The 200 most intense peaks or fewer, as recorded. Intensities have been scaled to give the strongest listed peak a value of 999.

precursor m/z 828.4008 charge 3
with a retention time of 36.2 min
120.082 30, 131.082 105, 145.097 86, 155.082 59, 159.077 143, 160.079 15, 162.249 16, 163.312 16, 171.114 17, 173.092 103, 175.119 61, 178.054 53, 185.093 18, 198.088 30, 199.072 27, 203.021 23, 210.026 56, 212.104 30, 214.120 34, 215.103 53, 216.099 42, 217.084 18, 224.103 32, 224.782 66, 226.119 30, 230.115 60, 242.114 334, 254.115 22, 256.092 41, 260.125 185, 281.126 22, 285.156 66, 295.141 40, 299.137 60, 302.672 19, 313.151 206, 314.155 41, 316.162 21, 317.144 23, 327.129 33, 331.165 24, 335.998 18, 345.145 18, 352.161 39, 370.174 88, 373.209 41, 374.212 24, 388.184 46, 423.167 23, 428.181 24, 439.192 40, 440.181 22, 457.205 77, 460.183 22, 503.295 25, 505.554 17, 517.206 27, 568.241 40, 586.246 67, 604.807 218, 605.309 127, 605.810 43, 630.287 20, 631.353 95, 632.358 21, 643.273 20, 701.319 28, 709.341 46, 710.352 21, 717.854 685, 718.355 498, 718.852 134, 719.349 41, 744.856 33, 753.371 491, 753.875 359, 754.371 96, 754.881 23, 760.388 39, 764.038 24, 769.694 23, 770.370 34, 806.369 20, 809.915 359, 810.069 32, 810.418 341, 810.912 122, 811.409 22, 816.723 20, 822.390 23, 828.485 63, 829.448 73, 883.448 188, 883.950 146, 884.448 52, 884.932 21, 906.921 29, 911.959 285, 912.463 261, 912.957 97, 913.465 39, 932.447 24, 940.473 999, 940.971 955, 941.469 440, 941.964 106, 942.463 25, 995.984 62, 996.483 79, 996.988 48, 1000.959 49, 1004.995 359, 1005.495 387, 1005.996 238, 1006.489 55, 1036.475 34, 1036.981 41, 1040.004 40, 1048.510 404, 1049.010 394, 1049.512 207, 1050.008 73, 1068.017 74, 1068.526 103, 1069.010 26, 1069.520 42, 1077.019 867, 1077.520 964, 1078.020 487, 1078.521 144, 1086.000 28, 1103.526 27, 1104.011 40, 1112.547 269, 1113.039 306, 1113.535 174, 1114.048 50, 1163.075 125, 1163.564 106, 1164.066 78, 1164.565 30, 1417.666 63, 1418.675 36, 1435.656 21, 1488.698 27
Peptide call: SATAGSEGGFLAPEYREEGAAVASR
Conf.: almost certain, 99%
Elemental formula: C105H163N31O39 | Theoretical neutral mass: 2482.1724 Da | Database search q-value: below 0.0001 | Taxon: Homo sapiens | Observed mass: 2482.181 Da | Order not shown by the fragments: S1-A2, P13-E14, Y15-E18, G19-A20, A21-S24
Peak annotations: F immonium (120.082), a2 (131.082), AT-CO internal (145.097), AT-H2O internal (155.082), b2 (159.077), b2 M+1 (160.079), AV internal (171.114), AT internal (173.092), y1 (175.119), AGS-H2O internal (198.088), SE-H2O internal (199.072), TAG-H2O internal (212.104), AGS internal (216.099), SE internal (217.084), TAG internal (230.115), b3-H2O (242.114), b3 (260.125), b4-H2O (313.151), b4-H2O M+1 (314.155), y3-NH3 (316.162), TAGS internal (317.144), b4 (331.165), b5-H2O (370.174), b5 (388.184), b6-H2O (457.205), y5 (503.295), b7-H2O (586.246), y11^2 (604.807), y11^2 M+1 (605.309), y11^2 M+2 (605.810), y7 (631.353), y7 M+1 (632.358), b8-H2O (643.273), y13-NH3^2 (709.341), y13^2 (717.854), y13^2 M+1 (718.355), y13^2 M+2 (718.852), y13^2 M+3 (719.349), y14-NH3^2 (744.856), y14^2 (753.371), y14^2 M+1 (753.875), y14^2 M+2 (754.371), y15^2 (809.915), y15^2 M+1 (810.418), y15^2 M+2 (810.912), y15^2 M+3 (811.409), parent-H2O^3 (822.390), y16^2 (883.448), y16^2 M+1 (883.950), y16^2 M+2 (884.448), y17^2 (911.959), y17^2 M+1 (912.463), y17^2 M+2 (912.957), y17^2 M+3 (913.465), y18^2 (940.473), y18^2 M+1 (940.971), y18^2 M+2 (941.469), y18^2 M+3 (941.964), y19-H2O^2 (995.984), y19-H2O^2 M+1 (996.483), y19-H2O^2 M+2 (996.988), y19^2 (1004.995), y19^2 M+1 (1005.495), y19^2 M+2 (1005.996), y19^2 M+3 (1006.489), y20-NH3^2 (1040.004), y20^2 (1048.510), y20^2 M+1 (1049.010), y20^2 M+2 (1049.512), y20^2 M+3 (1050.008), y21-H2O^2 (1068.017), y21-H2O^2 M+1 (1068.526), y21^2 (1077.019), y21^2 M+1 (1077.520), y21^2 M+2 (1078.020), y21^2 M+3 (1078.521), y22-H2O^2 (1103.526), y22^2 (1112.547), y22^2 M+1 (1113.039), y22^2 M+2 (1113.535), y13-NH3 (1417.666), y13-NH3 M+1 (1418.675), y14-NH3 (1488.698)

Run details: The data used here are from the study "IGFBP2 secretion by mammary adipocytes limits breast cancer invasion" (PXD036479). The material is from Homo sapiens. The sample: material: conditioned medium; extract: GFP-trap immunoprecipitation after DTBP cross-linking. The proteins had been digested by trypsin. These are HCD spectra acquired on Q Exactive HF.